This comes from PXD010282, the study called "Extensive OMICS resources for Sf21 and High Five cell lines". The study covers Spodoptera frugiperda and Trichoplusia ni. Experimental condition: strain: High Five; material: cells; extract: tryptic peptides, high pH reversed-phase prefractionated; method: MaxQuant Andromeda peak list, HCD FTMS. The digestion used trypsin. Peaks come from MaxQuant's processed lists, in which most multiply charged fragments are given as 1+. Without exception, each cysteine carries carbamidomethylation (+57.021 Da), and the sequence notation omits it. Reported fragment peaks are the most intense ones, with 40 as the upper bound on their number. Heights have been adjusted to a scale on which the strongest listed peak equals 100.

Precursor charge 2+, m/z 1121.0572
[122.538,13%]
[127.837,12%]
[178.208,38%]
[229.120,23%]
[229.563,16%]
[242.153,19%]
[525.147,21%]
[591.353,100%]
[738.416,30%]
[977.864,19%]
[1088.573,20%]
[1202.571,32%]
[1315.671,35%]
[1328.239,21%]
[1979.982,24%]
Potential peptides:
1) DIIQNDNILDYGEFPVTFK, probability 90%
Modifications: none
Molecular formula: C103H153N23O33
Calculated mass: 2240.1001 Da
Bond coverage: 5 of 18
From protein: NFX1-type zinc finger-containing protein 1-like (LOC113498514, A0A7E5W1E6)
Residues: 515-533
Residues the ladder does not order: D1-I2, I3-I8, D10-E13, P15-K19
Ions assigned: 229.120 [b2], 242.153 [IQ internal], 591.353 [y5], 738.416 [y6], 1202.571 [y10], 1315.671 [y11]